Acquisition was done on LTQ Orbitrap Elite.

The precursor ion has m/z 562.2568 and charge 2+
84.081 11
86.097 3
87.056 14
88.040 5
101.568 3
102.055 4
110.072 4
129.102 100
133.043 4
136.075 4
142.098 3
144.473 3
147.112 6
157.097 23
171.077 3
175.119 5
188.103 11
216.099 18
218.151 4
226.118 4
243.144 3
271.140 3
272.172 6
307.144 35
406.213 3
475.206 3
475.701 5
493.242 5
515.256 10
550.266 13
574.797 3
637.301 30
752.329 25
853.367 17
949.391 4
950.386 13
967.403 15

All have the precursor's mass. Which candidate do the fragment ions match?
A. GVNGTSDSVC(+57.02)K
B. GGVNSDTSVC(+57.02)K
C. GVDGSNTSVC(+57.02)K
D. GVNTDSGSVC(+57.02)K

D (GVNTDSGSVC(+57.02)K). Matched ions (b and y): 8 for A, 4 for B, 6 for C and 11 for D.

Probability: 99%
Identified fragments: 84.081 [imm. K-NH3], 87.056 [imm. N], 88.040 [imm. D], 129.102 [a2+], 133.043 [imm. C(cam)], 147.112 [y1+], 157.097 [b2+], 188.103 [internal NT-CO], 216.099 [internal NT], 243.144 [a3+], 271.140 [b3+], 307.144 [y2+], 406.213 [y3+], 475.206 [y9-H2O++], 475.701 [y9-NH3++], 493.242 [y4+], 550.266 [y5+], 637.301 [y6+], 752.329 [y7+], 853.367 [y8+], 949.391 [y9-H2O+], 950.386 [y9-NH3+], 967.403 [y9+]